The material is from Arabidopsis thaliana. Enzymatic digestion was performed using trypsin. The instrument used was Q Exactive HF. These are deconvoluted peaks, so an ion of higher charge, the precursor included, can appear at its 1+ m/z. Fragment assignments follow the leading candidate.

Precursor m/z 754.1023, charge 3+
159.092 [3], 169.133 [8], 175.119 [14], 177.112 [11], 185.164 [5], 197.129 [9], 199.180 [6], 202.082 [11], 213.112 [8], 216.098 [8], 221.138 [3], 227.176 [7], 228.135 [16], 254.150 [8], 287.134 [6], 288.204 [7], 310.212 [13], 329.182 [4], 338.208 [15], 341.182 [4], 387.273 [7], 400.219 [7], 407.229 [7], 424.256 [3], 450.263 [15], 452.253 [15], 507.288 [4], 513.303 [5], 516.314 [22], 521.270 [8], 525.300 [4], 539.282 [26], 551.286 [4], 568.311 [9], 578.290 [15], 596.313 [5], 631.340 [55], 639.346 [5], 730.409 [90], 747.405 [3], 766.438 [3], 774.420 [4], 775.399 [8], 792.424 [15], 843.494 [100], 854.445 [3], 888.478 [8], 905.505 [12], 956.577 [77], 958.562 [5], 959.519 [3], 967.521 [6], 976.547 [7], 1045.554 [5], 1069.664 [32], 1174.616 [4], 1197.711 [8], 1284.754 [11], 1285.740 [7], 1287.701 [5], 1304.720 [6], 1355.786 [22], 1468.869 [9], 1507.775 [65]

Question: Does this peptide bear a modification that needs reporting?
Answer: Yes, modified as follows: cyclisation to pyroglutamate on the N-terminus.

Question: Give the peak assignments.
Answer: y1 (175.119), a2 (197.129), int(LI-28) (199.180), int(NS) (202.082), int(SQ) (216.098), int(LI) (227.176), int(IN) (228.135), int(GPV) (254.150), int(ASQ) (287.134), y2 (288.204), a3 (310.212), int(SQL) (329.182), b3 (338.208), int(SGPV) (341.182), y3 (387.273), int(IASQ) (400.219), a4 (424.256), b4 (452.253), y4 (516.314), b5-18 (521.270), b5 (539.282), b6-18 (578.290), y5 (631.340), y6 (730.409), b8-18 (774.420), b8-17 (775.399), b8 (792.424), y7 (843.494), b9-17 (888.478), b9 (905.505), y8 (956.577), b10-17 (959.519), b10 (976.547), b11-18 (1045.554), y9 (1069.664), b12-17 (1174.616), y10 (1197.711), y11 (1284.754), b13-17 (1287.701), b13 (1304.720), y12 (1355.786), y13 (1468.869)

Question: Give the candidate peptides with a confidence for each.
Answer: (-17.03)-QLINSGPVIASQLLLVDEVIR
Est. probability: 0.99
Other possibilities: none in contention

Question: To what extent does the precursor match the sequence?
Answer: We calculate m/z 754.1019, so the error is +0.5 ppm.

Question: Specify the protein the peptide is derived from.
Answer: T-complex protein 1 subunit zeta 1 (CCT6A, Q9M888), residues 506 to 526; the same sequence is also encoded elsewhere (other genes: 4).